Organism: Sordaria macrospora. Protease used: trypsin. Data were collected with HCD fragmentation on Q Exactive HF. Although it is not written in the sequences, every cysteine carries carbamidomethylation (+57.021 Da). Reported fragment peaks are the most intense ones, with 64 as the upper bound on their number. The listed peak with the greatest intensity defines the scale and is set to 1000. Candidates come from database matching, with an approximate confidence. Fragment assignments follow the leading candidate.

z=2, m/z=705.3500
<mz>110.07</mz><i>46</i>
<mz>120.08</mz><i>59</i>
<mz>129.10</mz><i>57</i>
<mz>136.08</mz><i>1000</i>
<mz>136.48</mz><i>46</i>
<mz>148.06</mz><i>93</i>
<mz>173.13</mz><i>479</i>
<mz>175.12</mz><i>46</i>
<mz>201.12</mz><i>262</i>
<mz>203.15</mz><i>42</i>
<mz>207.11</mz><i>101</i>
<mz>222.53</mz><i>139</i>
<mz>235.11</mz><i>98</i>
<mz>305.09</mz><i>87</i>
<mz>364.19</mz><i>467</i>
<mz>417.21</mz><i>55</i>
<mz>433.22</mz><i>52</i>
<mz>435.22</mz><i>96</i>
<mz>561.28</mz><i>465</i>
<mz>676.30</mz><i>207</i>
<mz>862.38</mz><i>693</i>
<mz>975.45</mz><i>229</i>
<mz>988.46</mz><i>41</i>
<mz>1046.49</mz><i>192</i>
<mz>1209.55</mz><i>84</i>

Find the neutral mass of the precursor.
The m/z less the proton mass (1.00728), all multiplied by 2, is 1408.685 Da.

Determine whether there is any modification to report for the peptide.
No, nothing to report.

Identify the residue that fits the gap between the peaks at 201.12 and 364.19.
The gap equals 163.07 and corresponds to tyrosine (Y), which has a residue mass of 163.06.

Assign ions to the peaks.
136.08 = imm(Y); 173.13 = a2; 175.12 = y1; 201.12 = b2; 207.11 = internal YA-CO; 235.11 = internal YA; 364.19 = b3; 417.21 = b4-H2O; 433.22 = y4; 435.22 = b4; 561.28 = y5; 676.30 = y6; 862.38 = y7; 975.45 = y8

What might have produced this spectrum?
SIYAIWDQGNSR (probable, 90%)

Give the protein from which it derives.
Peptidase A1 domain-containing protein (SMACR_07843, A0A8S8ZLD4), residues 428 to 439.

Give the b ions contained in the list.
b2, b3 and b4.